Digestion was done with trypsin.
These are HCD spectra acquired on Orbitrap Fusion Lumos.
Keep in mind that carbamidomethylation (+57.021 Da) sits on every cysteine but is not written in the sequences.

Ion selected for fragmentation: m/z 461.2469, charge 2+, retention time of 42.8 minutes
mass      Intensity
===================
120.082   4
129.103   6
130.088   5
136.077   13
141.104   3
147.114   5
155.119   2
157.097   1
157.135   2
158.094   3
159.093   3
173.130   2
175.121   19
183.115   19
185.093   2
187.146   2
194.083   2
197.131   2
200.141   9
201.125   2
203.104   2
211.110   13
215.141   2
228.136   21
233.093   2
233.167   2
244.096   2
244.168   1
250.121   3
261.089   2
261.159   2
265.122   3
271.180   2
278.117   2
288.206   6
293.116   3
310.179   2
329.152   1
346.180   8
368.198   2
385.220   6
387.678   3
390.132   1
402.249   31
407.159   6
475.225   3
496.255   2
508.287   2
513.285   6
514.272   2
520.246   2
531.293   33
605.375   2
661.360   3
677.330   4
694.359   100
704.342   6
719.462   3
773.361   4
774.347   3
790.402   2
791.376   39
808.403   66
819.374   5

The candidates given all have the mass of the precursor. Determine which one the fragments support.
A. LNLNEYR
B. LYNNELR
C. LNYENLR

Which one? C, LNYENLR. Matched b and y ions stand at 4 for A, 4 for B and 8 for C.

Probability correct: 0.99
Marked peaks:
| m/z | ion |
|---|---|
| 136.077 | immonium Y |
| 158.094 | y1-NH3 |
| 175.121 | y1 |
| 200.141 | a2 |
| 211.110 | b2-NH3 |
| 228.136 | b2 |
| 244.096 | internal-EN |
| 250.121 | internal-NY-CO |
| 265.122 | internal-YE-CO |
| 271.180 | y2-NH3 |
| 278.117 | internal-NY |
| 288.206 | y2 |
| 293.116 | internal-YE |
| 385.220 | y3-NH3 |
| 402.249 | y3 |
| 407.159 | internal-NYE |
| 513.285 | y4-H2O |
| 520.246 | b4 |
| 531.293 | y4 |
| 677.330 | y5-NH3 |
| 694.359 | y5 |
| 791.376 | y6-NH3 |
| 808.403 | y6 |